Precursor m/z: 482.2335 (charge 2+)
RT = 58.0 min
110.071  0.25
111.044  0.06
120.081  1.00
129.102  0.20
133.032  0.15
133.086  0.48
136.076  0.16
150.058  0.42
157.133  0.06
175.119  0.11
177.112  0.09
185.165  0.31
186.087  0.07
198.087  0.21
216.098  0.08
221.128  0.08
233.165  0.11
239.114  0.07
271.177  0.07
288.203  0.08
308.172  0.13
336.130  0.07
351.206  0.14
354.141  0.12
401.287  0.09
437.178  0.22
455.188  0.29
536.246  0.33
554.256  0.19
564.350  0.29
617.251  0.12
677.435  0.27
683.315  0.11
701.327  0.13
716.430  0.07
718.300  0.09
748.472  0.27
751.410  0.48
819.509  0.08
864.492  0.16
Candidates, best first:
#1 SEHTVFIM - near certain
Modified residues: none
Calculated mass: 962.4532 Da
Precursor mass error: -0.7 ppm
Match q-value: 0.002
Organism: Homo sapiens
Measured neutral mass: 962.452 Da
Residues the ladder does not order: S1-H3
Fragment annotation: Imm-H (110.071) | Imm-F (120.081) | y1 (150.058) | internal HT (239.114) | b3-H2O (336.130) | b3 (354.141) | b4-H2O (437.178) | b4 (455.188) | b5-H2O (536.246) | b5 (554.256) | b6-H2O (683.315) | b6 (701.327)

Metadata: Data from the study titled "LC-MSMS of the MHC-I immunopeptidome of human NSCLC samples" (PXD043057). The biological source of the sample is Homo sapiens. Proteogenomic study of the MHC class I immunopeptidome of primary non-small cell lung cancer tumors, using sample-specific RNA-seq databases to identify MHC I-associated peptides and classify them as mutated or unmutated tumor antigens. All runs are tumor samples from individual patients, some injected twice, with no treatment or control groups. Conditions of this sample: material: lung tumor tissue; clinical group: non-small cell lung carcinoma; extract: MHC class I immunoprecipitation (W6/32), eluted peptides. A protease was not used on the sample before the peptides were measured. Recorded on orbitrap.